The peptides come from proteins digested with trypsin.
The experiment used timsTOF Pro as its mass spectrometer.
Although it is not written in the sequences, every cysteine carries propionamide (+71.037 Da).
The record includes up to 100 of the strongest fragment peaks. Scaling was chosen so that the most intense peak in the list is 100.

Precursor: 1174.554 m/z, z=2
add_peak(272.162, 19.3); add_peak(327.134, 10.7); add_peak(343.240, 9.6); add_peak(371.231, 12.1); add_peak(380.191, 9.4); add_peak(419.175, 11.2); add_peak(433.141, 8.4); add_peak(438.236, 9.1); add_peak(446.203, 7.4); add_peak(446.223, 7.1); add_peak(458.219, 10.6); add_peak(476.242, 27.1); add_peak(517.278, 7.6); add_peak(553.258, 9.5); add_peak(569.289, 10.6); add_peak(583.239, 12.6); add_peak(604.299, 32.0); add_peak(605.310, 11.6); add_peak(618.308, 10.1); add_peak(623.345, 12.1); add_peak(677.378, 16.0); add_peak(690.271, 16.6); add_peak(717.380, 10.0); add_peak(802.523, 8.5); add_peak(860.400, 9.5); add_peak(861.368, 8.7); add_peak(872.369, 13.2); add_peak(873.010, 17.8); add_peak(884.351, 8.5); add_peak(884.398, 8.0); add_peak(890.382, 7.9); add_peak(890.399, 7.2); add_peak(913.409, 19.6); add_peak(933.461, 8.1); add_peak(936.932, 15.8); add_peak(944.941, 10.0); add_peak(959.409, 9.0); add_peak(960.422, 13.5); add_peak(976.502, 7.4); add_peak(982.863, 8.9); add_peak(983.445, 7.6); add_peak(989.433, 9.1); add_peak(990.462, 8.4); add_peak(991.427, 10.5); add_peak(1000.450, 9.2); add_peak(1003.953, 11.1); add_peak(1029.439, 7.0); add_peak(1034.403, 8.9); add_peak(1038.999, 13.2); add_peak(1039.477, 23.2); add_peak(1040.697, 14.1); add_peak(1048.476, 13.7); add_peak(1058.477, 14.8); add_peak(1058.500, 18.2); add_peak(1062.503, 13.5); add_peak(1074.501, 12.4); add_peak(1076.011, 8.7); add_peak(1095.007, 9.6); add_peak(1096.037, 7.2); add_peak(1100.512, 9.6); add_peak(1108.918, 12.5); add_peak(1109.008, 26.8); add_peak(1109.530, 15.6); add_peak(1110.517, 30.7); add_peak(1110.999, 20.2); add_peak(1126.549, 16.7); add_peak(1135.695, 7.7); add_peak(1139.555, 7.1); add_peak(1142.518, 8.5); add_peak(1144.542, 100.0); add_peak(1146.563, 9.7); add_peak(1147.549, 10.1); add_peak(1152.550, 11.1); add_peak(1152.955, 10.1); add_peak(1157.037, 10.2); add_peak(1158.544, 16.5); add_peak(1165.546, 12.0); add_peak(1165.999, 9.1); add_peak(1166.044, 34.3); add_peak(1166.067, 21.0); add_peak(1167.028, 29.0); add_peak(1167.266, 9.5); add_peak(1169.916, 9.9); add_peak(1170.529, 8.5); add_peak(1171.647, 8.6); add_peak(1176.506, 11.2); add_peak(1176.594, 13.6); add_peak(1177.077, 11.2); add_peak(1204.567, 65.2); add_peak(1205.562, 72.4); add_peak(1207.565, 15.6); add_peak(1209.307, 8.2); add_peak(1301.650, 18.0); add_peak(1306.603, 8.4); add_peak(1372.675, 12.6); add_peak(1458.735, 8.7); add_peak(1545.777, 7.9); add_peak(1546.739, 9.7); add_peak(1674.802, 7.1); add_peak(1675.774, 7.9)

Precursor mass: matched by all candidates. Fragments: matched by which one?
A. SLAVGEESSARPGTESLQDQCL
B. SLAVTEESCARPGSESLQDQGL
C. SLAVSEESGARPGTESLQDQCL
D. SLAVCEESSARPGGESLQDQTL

Answer: D
Series b and y, matched ions: 7 for A, 9 for B, 7 for C and 20 for D.

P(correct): 99%
Labelled peaks: 272.162 b3; 371.231 b4; 433.141 internal CEE; 458.219 y4-18; 476.242 y4; 604.299 y5; 717.380 y6; 872.369 b8-18; 890.399 b8; 933.461 y8; 936.932 b18(2+); 959.409 b9-18; 989.433 y18(2+); 990.462 y9; 1038.999 y19(2+); 1048.476 b10; 1058.477 b20(2+); 1074.501 y20(2+); 1100.512 b21-17(2+); 1109.008 b21(2+); 1126.549 y11-18; 1144.542 y11; 1165.546 precursor-18(2+); 1166.044 precursor-17(2+); 1204.567 b11; 1205.562 b11 isotope; 1458.735 y14; 1545.777 y15; 1674.802 y16